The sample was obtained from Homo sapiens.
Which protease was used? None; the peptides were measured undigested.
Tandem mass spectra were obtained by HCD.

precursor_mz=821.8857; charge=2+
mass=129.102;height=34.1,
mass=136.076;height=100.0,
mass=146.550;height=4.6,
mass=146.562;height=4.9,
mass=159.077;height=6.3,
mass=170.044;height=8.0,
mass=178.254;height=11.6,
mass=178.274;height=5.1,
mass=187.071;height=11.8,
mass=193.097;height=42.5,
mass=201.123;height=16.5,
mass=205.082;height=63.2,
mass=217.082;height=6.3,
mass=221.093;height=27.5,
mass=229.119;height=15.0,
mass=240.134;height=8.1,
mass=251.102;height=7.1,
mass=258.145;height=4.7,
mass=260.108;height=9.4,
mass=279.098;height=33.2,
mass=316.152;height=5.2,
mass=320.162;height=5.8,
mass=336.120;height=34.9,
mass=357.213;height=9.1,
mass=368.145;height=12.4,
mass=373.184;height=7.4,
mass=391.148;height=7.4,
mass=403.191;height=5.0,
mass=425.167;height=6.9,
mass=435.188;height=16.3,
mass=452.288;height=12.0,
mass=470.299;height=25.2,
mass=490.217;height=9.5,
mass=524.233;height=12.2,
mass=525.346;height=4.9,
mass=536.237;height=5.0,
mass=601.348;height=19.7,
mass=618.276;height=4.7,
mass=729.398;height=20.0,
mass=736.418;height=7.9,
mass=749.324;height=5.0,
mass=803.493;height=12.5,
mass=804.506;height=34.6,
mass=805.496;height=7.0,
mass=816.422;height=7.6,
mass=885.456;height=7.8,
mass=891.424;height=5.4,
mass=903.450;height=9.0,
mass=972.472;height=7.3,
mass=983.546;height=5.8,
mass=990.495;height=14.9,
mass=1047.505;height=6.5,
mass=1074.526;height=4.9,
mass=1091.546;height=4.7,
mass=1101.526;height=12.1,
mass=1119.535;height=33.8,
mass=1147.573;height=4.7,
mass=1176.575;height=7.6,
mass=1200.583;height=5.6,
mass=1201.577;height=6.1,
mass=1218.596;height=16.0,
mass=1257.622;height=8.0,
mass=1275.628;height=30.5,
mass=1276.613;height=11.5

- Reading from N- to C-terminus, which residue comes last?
  Alanine (A)

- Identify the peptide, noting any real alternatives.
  {"VEKIMQSSSEVGYDA": "99%"}

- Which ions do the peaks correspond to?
  136.076 → immonium Y
205.082 → y2
193.097 → internal GY-CO
336.120 → internal GYD
1119.535 → b10
279.098 → internal YD
1275.628 → b12
221.093 → internal GY
470.299 → b4
729.398 → b6
201.123 → a2
435.188 → internal VGYD
1218.596 → b11
229.119 → b2
990.495 → b9
368.145 → y3
524.233 → y5
1101.526 → b10-H2O
452.288 → b4-H2O
187.071 → y2-H2O
260.108 → internal MQ
357.213 → b3
903.450 → b8
240.134 → internal EK-H2O
1257.622 → b12-H2O
885.456 → b8-H2O
816.422 → b7
391.148 → internal SSSE
972.472 → b9-H2O
251.102 → internal YD-CO
425.167 → y4
217.082 → internal SE
1201.577 → b11-NH3
320.162 → internal VGY
1200.583 → b11-H2O
316.152 → internal SEV
1091.546 → a10
258.145 → internal EK